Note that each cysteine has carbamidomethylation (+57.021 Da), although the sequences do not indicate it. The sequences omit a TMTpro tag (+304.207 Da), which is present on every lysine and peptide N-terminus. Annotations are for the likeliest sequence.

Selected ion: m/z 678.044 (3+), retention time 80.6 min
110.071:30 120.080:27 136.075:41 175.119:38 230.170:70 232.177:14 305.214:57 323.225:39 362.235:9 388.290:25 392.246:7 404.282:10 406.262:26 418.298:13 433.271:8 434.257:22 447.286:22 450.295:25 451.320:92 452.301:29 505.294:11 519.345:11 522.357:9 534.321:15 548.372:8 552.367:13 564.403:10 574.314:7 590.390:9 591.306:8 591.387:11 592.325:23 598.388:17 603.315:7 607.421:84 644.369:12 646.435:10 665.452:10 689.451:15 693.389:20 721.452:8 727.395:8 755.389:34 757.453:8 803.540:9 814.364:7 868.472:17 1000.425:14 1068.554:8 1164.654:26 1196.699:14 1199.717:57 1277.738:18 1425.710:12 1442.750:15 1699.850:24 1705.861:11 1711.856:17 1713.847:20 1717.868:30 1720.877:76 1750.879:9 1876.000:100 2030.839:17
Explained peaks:
- 175.119: y1 +R
- 607.421: y2 +K
- 1164.654: y7
- 1277.738: y8 +I
- 434.257: b1 +E
- 505.294: b2 +A
- 592.325: b3 +S
- 755.389: b4 +Y
- 868.472: b5 +I
- 1068.554: b7 +AE
- 1425.710: b10 +ELD
- 590.390: y2-17
- 574.314: b3-18
- 406.262: a1
- 727.395: a4
- 136.075: Y immonium
- 305.214: intact tag
Candidates, best first:
- EASYIAEELDKR | 0.99
Modified residues: only the fixed ones
Chemical formula: C77[13C]14H148N18[15N]4O29
Share of listed intensity explained: 30%
Backbone bonds with an ion: 8 of 11
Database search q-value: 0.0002
Source protein: Kinesin family member 13B (Kif13b, A0A286YCV9)
Position in protein: 699-710
Taxon: Mus musculus
Stretches of unproven order: A6-E7, E8-D10

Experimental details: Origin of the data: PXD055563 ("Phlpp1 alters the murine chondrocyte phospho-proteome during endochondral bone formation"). Source species: Mus musculus. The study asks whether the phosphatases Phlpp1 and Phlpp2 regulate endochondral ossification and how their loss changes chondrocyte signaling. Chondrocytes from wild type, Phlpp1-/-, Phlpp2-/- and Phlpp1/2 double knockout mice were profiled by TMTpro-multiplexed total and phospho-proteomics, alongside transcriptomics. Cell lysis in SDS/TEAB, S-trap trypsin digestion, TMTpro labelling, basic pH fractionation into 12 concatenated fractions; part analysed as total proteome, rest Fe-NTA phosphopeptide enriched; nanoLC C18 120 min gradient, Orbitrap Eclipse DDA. Sample details: material: chondrocytes; extract: total protein (unenriched); fraction: 07. Enzymatic digestion was performed using trypsin.